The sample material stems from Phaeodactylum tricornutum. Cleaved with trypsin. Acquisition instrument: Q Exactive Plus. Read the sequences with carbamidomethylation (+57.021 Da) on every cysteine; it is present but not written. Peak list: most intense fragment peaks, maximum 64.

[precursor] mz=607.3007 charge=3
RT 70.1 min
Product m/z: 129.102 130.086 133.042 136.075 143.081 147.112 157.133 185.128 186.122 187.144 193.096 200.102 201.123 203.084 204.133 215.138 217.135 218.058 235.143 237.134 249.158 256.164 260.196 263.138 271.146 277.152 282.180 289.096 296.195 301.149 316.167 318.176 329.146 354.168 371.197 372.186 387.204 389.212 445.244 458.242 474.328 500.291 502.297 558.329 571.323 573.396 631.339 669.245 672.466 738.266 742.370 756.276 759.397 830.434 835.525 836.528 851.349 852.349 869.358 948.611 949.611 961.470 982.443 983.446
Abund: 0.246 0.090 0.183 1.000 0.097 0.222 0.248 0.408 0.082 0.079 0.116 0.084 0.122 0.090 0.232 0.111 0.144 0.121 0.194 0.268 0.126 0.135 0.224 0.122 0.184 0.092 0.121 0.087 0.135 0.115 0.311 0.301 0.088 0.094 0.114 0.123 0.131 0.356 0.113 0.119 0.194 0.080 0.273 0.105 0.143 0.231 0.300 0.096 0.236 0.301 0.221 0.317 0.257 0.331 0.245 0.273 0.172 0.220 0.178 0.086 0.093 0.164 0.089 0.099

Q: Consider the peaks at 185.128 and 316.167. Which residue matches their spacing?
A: Peak-to-peak difference 131.039; matches methionine (M), residue mass 131.040.

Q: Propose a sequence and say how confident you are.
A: LAMLAAAGCMAQELANGK - 0.99

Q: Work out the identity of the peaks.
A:
129.102	y1-H2O
130.086	y1-NH3
133.042	imm. C(cam)
147.112	y1
157.133	a2
185.128	b2
186.122	y2-H2O
200.102	internal AAG
204.133	y2
256.164	internal LAA
289.096	internal AGC
301.149	y3-NH3
316.167	b3
318.176	y3
329.146	internal AQE
371.197	y7-H2O++
372.186	y4-NH3
387.204	internal AMLA
389.212	y4
500.291	b5
502.297	y5
571.323	b6
631.339	y6
742.370	y7-NH3
759.397	y7
830.434	y8
961.470	y9
Looks chimeric with: VHSDDDSILYVVTILK (3+, m/z 606.33): b2 237.134, y2 260.196, y4 474.328, y5 573.396, b6 669.245, y6 672.466, b7 756.276, y7 835.525, b8 869.358, y8 948.611, b9 982.443